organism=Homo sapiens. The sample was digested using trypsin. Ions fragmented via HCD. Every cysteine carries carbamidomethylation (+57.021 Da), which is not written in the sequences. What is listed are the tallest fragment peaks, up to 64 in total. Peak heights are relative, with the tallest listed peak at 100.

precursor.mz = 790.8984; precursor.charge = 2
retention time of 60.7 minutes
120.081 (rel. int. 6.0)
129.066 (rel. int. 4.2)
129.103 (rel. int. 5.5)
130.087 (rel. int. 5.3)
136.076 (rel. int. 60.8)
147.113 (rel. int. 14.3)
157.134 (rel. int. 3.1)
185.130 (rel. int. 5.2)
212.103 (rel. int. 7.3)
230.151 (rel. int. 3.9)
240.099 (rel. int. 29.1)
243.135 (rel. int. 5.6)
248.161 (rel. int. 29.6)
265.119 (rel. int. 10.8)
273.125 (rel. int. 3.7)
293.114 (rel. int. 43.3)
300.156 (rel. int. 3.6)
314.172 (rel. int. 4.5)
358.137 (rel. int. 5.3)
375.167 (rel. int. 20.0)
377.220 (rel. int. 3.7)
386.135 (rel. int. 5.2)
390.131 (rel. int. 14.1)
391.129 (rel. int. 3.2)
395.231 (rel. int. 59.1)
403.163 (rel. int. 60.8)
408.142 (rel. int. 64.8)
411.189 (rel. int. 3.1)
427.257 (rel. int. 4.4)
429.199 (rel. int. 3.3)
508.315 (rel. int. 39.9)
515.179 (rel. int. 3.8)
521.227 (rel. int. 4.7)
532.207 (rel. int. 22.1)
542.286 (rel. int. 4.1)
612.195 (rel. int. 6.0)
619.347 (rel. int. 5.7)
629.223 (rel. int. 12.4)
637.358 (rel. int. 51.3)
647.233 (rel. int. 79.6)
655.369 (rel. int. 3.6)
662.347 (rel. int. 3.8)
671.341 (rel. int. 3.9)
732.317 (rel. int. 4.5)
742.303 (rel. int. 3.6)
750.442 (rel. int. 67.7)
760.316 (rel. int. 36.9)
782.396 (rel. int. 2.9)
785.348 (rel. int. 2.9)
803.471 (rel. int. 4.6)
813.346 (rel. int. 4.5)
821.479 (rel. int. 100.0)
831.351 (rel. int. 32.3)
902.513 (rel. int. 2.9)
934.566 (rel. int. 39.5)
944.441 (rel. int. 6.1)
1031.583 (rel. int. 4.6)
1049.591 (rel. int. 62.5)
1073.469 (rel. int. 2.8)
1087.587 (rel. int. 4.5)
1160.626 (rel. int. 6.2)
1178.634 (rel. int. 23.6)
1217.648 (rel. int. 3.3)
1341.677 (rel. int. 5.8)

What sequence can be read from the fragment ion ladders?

Taking the precursor at m/z 790.8984 with its charge of 2+, we get a neutral mass of 1579.782 Da.

From the C-terminus, the y series, with water plus one proton (19.018) as its origin:
y1 147.113: +128.095 = K
y2 248.161: +101.048 = T
y3 395.231: +147.070 = F
y4 508.315: +113.084 = L/I
y5 637.358: +129.043 = E
y6 750.442: +113.084 = L/I
y7 821.479: +71.037 = A
y8 934.566: +113.087 = L/I
y9 1049.591: +115.025 = D
y10 1178.634: +129.043 = E
Gap between the last y ion and the whole peptide (MH+): 402.16 = a stretch of undetermined residues

b series, N-terminal end first, starting from the mass of a proton (1.007):
b ion 240.099: +239.092 = a stretch of undetermined residues
b ion 403.163: +163.064 = Y
b ion 532.207: +129.044 = E
b ion 647.233: +115.026 = D
b ion 760.316: +113.083 = L/I
b ion 831.351: +71.035 = A
b ion 944.441: +113.090 = L/I

So far the sequence reads <gap 239.092>YEDLALELFTK, with masses in place of the unread parts. Each L may be isoleucine.

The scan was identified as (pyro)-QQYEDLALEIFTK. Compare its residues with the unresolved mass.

Gap 239.092 -> (pyro)-QQ (239.091)
Calculated mass 1579.777 Da; observed 1579.782 Da.

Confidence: firm, 99%
Peak labels:
* 120.081 = Imm-F
* 129.103 = y1-H2O
* 130.087 = y1-NH3
* 136.076 = Imm-Y
* 147.113 = y1
* 157.134 = internal LA-CO
* 185.130 = internal LA
* 212.103 = a2
* 230.151 = y2-H2O
* 240.099 = b2
* 243.135 = internal LE
* 248.161 = y2
* 265.119 = internal YE-CO
* 293.114 = internal YE
* 300.156 = internal DLA
* 314.172 = internal ALE
* 375.167 = a3
* 377.220 = y3-H2O
* 386.135 = b3-NH3
* 390.131 = internal YED-H2O
* 395.231 = y3
* 403.163 = b3
* 408.142 = internal YED
* 427.257 = internal LALE
* 429.199 = internal EDLA
* 508.315 = y4
* 515.179 = b4-NH3
* 521.227 = internal YEDL
* 532.207 = b4
* 619.347 = y5-H2O
* 629.223 = b5-H2O
* 637.358 = y5
* 647.233 = b5
* 662.347 = y11-H2O 2+
* 742.303 = b6-H2O
* 750.442 = y6
* 760.316 = b6
* 803.471 = y7-H2O
* 813.346 = b7-H2O
* 821.479 = y7
* 831.351 = b7
* 934.566 = y8
* 944.441 = b8
* 1031.583 = y9-H2O
* 1049.591 = y9
* 1160.626 = y10-H2O
* 1178.634 = y10